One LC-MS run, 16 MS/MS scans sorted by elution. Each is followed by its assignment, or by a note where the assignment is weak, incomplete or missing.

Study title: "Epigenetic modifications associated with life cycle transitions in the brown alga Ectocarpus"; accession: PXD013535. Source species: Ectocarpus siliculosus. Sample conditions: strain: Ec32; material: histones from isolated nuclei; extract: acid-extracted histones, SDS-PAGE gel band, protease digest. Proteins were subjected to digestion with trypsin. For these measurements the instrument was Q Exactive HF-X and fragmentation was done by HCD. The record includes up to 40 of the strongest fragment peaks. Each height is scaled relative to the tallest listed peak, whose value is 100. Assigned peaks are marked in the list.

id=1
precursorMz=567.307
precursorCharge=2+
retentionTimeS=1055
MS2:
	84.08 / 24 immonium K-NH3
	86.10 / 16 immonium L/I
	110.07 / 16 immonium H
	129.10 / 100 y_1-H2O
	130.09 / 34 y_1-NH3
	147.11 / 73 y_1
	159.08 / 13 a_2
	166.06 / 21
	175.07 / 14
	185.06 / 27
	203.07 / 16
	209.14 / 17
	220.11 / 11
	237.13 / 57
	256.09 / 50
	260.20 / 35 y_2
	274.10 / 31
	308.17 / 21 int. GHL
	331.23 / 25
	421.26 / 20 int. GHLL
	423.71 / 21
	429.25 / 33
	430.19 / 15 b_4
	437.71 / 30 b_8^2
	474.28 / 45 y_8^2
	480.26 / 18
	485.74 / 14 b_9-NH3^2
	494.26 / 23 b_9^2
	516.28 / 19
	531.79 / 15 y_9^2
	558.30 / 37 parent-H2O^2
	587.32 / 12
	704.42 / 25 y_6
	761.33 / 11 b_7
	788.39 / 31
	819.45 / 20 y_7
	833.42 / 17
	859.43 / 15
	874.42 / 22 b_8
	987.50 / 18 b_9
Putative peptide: ADKDHGHLLK
Confidence: confident
Calculated mass: 1132.5989 Da

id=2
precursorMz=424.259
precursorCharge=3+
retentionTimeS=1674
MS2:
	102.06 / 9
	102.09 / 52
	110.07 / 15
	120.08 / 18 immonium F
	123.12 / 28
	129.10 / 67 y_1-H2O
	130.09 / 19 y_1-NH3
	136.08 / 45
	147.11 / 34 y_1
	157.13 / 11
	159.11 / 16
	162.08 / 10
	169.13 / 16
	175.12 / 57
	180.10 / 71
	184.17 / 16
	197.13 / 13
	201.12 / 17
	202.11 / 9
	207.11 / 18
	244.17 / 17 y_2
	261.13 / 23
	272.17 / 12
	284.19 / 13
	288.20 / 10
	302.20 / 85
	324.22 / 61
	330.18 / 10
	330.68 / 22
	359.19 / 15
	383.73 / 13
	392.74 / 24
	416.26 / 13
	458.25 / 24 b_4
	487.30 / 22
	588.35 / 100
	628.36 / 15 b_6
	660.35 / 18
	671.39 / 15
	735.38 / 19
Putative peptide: GRPFLGATVKPK
Confidence: leaning

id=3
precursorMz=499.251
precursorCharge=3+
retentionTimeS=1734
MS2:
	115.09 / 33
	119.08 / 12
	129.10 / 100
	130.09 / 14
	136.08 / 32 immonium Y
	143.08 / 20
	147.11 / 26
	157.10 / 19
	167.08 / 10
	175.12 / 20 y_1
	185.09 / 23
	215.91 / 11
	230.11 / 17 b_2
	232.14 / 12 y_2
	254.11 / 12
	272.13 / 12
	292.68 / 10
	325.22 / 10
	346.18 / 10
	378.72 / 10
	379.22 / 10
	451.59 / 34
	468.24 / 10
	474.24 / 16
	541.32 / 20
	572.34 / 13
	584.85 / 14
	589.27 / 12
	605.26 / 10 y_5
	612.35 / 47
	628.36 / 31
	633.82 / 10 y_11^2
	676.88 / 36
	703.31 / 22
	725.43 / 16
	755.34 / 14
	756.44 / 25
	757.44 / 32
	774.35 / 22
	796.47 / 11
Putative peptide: TQVTVAYKEEN(deam)GR
Confidence: doubtful

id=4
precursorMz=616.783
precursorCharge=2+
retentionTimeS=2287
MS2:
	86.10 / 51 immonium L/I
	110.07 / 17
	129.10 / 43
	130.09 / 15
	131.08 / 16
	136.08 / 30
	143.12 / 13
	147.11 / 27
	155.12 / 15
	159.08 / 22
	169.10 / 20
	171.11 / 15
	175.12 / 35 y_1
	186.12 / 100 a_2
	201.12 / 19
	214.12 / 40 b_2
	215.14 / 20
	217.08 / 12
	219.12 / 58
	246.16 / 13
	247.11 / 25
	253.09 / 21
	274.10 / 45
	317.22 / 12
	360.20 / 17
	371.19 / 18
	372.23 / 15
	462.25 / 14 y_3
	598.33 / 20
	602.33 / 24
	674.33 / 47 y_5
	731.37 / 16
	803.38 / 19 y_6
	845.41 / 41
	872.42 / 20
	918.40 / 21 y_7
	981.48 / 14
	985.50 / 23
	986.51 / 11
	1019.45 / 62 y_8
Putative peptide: NVTDEPDIC(pam)R
Confidence: leaning

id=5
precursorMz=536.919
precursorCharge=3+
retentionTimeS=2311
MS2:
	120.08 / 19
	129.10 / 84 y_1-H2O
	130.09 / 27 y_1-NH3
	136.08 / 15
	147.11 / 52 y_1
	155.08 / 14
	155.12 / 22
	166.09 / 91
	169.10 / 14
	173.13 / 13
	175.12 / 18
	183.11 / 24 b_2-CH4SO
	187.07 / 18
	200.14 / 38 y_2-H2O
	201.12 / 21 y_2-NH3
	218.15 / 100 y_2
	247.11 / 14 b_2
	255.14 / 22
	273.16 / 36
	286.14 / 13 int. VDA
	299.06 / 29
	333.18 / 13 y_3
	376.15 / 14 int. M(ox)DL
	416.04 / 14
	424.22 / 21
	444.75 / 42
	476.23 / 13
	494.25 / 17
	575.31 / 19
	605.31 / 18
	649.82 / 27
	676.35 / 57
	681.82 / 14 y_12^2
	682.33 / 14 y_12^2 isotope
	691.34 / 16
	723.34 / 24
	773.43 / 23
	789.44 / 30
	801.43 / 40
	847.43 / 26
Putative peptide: VM(ox)DLMVHM(diox)ATVDAK
Confidence: doubtful
Lower-ranked matches: VM(ox)DLM(diox)VHMATVDAK (doubtful)
The fragments leave the site open.

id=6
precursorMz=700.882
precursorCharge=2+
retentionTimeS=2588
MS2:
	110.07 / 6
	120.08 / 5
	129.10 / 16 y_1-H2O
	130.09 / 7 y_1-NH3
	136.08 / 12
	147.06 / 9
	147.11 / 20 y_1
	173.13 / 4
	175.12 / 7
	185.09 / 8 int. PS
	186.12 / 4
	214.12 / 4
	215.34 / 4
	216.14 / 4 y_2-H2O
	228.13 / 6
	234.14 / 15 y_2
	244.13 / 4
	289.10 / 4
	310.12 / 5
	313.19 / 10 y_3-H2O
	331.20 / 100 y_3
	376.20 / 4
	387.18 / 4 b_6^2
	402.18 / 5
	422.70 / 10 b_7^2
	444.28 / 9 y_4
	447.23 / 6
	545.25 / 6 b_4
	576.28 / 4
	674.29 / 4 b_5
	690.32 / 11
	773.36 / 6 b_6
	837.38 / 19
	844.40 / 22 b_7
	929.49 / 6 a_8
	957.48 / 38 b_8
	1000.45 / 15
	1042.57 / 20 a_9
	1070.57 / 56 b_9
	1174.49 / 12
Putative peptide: R(me)VC(cam)DEVAIIPSK
Confidence: tentative
Lower-ranked matches: RVC(cam)D(me)EVAIIPSK (tentative)
The fragments leave the site open.

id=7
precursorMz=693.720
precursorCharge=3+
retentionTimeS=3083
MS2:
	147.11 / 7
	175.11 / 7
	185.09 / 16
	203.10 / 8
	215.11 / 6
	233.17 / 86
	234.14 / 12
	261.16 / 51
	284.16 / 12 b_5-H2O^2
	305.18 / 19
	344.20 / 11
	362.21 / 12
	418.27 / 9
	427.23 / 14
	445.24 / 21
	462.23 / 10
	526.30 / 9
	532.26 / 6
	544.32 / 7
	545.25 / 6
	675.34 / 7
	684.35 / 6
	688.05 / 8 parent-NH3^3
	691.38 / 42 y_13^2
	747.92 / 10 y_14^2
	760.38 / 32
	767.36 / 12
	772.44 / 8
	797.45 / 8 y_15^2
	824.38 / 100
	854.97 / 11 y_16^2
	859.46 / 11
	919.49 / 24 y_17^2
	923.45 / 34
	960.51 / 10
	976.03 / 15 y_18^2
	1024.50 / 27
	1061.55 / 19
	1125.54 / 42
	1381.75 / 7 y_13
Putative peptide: KLEDVIPSTHTTSVPVVSR(me)
Confidence: doubtful

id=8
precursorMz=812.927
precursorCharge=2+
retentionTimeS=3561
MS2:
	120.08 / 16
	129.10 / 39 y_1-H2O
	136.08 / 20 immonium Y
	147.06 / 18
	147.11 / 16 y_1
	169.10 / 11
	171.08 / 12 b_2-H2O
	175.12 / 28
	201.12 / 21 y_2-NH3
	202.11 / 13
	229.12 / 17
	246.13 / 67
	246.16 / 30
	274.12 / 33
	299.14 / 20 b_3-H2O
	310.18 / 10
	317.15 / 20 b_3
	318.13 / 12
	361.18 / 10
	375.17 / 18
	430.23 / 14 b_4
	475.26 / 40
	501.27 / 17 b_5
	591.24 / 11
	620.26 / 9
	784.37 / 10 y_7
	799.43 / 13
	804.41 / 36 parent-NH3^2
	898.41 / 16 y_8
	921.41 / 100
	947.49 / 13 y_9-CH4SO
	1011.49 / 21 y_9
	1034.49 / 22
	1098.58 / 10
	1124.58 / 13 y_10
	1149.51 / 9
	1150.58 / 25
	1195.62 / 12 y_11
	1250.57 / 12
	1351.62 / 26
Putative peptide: STQLAILNANYM(ox)AAK
Confidence: fairly confident
Calculated mass: 1623.8290 Da

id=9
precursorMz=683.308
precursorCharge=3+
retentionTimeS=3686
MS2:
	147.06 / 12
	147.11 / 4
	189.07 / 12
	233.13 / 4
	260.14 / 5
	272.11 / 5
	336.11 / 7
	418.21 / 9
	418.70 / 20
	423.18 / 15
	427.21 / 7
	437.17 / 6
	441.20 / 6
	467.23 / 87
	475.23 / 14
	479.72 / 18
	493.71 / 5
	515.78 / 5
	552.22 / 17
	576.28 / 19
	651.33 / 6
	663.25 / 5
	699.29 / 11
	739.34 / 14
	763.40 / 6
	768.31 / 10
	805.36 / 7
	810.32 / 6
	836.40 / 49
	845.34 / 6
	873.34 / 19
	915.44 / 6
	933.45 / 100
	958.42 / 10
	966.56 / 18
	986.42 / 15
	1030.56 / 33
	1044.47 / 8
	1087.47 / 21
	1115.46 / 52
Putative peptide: unidentified

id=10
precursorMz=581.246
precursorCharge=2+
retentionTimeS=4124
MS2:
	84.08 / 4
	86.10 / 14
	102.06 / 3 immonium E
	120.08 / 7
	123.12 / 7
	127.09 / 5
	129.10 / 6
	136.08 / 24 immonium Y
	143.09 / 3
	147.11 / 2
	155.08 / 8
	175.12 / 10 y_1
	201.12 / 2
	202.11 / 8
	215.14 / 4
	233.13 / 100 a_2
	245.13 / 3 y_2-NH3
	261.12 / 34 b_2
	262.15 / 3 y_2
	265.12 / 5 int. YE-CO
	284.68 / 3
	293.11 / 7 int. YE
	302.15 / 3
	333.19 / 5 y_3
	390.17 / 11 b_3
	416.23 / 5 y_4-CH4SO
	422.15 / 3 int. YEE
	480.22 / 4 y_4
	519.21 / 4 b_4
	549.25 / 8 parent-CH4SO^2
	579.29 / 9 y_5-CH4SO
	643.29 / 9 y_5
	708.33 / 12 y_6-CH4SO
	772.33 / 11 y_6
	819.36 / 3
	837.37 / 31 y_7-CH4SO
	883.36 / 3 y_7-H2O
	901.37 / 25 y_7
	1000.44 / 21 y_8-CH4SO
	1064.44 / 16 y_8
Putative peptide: PYEEYM(ox)ASR
Confidence: confident
Calculated mass: 1160.4808 Da

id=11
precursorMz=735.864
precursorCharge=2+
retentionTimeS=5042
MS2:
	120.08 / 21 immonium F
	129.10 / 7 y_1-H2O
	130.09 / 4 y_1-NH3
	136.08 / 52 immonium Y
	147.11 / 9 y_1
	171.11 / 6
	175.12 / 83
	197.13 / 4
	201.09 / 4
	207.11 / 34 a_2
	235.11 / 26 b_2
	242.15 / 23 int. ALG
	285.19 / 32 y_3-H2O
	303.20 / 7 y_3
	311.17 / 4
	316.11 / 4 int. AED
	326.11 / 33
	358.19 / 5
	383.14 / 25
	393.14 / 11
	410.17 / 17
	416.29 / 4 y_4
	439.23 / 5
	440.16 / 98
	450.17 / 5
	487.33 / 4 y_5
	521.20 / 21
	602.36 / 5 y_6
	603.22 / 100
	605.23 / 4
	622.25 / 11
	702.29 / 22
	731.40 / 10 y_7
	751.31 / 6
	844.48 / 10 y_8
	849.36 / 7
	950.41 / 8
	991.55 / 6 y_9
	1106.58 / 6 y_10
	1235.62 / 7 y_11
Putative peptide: YAEDFLEDALGVK via the M+1 peak
Confidence: confident
Calculated mass: 1468.7086 Da

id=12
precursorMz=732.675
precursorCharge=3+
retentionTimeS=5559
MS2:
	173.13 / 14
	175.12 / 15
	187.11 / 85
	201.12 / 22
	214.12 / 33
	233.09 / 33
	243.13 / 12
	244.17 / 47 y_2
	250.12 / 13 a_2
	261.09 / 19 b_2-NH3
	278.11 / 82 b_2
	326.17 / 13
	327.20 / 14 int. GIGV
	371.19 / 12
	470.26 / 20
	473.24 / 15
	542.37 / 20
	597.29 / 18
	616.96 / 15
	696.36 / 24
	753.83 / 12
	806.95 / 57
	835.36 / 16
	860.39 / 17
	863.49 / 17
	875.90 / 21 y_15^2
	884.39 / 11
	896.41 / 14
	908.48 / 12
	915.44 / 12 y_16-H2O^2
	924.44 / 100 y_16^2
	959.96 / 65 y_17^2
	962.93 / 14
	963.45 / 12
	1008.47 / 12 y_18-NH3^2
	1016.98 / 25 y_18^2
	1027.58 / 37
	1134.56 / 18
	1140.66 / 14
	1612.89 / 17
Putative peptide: YNAPASYVFEGIGVYPWPK and a calcium ion in place of two protons (+37.947 Da), position not fixed by the fragments
Confidence: tentative

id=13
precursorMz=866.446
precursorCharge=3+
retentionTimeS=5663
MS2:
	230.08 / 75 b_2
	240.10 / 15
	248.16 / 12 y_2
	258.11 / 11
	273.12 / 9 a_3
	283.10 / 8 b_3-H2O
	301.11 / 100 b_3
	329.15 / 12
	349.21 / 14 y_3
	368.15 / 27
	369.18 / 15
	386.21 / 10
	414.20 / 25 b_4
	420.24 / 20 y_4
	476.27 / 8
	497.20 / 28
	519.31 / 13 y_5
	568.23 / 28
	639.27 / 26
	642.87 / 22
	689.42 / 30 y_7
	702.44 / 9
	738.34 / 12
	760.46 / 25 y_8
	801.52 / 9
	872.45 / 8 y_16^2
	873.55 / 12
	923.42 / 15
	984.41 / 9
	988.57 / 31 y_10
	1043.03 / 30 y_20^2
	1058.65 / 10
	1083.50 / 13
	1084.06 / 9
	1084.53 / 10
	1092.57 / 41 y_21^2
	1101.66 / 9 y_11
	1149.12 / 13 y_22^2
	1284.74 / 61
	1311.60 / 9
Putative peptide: N(deam)NAIVGNIGHFDNEIDLAGLVATTK
Confidence: tentative
Lower-ranked matches: NN(deam)AIVGNIGHFDNEIDLAGLVATTK (tentative)
The fragments leave the site open.

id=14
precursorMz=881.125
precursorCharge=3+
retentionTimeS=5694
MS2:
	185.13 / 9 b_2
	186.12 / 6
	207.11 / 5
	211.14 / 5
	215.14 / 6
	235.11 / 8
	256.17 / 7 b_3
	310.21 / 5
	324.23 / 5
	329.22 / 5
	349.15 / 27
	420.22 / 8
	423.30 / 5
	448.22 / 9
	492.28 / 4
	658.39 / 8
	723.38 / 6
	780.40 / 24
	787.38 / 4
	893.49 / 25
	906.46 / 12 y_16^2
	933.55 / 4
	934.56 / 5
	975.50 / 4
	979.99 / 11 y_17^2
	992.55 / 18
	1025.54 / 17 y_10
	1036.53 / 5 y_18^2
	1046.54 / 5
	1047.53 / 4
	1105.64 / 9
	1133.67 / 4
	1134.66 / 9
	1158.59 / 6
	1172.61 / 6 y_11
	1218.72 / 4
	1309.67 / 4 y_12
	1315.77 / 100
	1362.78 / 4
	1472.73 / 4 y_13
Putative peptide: LAAAGWIFPEIYHFPGNTVLGPDR
Confidence: fairly confident
Calculated mass: 2640.3489 Da

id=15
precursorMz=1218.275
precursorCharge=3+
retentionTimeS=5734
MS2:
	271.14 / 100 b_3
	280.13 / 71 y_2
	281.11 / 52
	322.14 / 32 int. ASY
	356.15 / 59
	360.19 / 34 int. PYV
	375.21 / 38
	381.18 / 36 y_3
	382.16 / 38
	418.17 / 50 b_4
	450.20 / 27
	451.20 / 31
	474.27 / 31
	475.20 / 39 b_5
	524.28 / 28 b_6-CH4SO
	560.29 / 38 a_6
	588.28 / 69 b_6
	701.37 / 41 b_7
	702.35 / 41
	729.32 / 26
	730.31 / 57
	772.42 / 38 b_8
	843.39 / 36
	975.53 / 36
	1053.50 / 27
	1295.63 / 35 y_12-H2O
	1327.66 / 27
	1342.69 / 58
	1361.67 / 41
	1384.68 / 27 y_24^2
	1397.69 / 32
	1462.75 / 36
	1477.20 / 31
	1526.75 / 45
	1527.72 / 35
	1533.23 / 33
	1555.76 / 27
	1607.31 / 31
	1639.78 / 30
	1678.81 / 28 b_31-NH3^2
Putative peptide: AAQM(ox)GILALMVHEELN(deam)NKPYVINDLVGASYTFN
Confidence: doubtful
Lower-ranked matches: AAQM(ox)GILALMVHEELNN(deam)KPYVINDLVGASYTFN (doubtful); AAQM(ox)GILALMVHEELNNKPYVIN(deam)DLVGASYTFN (doubtful); AAQM(ox)GILALMVHEELNNKPYVINDLVGASYTFN(deam) (doubtful)
The fragments leave the site open.

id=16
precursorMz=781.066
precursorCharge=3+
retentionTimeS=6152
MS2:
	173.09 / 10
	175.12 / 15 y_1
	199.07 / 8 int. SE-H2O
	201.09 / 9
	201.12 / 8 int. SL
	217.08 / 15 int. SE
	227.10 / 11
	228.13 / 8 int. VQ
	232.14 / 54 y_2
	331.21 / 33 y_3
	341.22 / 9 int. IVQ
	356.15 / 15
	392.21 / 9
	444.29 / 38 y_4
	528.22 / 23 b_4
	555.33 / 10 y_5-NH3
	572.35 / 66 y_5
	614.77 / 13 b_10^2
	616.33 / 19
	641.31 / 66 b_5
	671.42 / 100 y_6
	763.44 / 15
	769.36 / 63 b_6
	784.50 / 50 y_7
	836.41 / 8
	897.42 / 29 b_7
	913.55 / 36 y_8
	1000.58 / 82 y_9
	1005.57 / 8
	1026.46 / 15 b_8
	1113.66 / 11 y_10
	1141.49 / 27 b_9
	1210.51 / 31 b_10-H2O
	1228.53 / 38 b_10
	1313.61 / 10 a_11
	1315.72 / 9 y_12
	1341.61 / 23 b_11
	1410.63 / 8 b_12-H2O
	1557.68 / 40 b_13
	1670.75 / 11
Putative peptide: C(pyrocam)RDILQQEDSLSEIVQLVGR
Confidence: leaning